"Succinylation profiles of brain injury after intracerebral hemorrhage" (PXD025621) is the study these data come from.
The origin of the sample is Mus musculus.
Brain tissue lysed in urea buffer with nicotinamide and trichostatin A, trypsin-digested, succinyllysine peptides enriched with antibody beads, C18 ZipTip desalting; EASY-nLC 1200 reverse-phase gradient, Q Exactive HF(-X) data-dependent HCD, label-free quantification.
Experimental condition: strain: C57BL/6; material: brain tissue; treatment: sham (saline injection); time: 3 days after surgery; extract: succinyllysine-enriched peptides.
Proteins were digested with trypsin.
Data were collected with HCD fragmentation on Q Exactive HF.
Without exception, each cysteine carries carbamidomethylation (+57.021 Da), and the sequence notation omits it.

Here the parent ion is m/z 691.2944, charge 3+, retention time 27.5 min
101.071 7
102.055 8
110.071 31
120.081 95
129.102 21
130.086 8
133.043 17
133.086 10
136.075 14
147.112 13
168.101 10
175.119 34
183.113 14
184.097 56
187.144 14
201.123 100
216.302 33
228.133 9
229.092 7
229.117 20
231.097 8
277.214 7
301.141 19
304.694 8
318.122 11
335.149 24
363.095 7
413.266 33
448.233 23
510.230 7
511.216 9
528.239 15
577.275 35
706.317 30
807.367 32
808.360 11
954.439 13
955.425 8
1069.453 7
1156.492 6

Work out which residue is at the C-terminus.
Arginine, R.

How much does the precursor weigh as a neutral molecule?
Using (m/z − 1.00728) × 3, the mass is 2070.861 Da.

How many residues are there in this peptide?
Residues: 17.

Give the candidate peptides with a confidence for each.
  DLGGNAK[Succinyl]CSDFTEEICR	99%

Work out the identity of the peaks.
102.055 immonium E
120.081 immonium F
133.043 immonium C(cam)
175.119 y1
201.123 a2
228.133 internal-LGG
229.092 internal-GGN
229.117 b2
231.097 internal-TE
318.122 y2-NH3
335.149 y2
363.095 internal-CSD
448.233 y3
510.230 b6-H2O
511.216 b6-NH3
528.239 b6
577.275 y4
706.317 y5
807.367 y6
954.439 y7
1069.453 y8
1156.492 y9

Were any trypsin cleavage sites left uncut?
No.